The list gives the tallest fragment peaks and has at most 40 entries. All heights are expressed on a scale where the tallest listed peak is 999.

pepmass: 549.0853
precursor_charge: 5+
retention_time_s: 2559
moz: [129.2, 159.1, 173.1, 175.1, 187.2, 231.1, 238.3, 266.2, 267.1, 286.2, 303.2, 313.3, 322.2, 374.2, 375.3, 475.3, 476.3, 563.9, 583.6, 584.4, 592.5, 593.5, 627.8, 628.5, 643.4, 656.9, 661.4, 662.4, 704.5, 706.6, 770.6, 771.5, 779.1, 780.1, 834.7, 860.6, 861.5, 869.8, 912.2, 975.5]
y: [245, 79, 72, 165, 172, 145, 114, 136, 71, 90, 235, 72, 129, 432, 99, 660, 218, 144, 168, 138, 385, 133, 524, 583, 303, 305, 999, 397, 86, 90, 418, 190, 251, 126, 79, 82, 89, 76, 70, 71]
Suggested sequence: KHEGFERDLAALGDKVNSLGETAQR (prob. 0.99)
Modifications: none
Monoisotopic mass: 2740.3893 Da
Source protein: Spectrin alpha chain, non-erythrocytic 1 (Sptan1, P16546)
Residues: 1274-1298
Organism: Mus musculus
Precursor neutral mass: 2740.390 Da
Fragment assignments: 175.1 [y1+], 303.2 [y2+], 374.2 [y3+], 475.3 [y4+], 661.4 [y6+], 861.5 [y8+], 975.5 [y9+], 266.2 [b2+], 592.5 [b10++], 770.6 [b14++], 834.7 [b15++], 656.9 [b18+++], 286.2 [y2-NH3+], 643.4 [y6-H2O+], 238.3 [y4++ or a2+], 627.8 [b11++ or b17+++], 375.3 [y3+ isotope], 476.3 [y4+ isotope], 662.4 [y6+ isotope]

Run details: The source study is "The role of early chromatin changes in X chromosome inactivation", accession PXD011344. Species sampled: Mus musculus. Conditions of this sample: strain: TX1072 female embryonic stem cell line or derived clone; material: embryonic stem cell nuclear extract; extract: anti-FLAG immunoprecipitation, on-bead digest. The proteins underwent trypsin digestion. Instrument and fragmentation method: Orbitrap Fusion, HCD. Expect fragment mass errors of up to 0.5 m/z.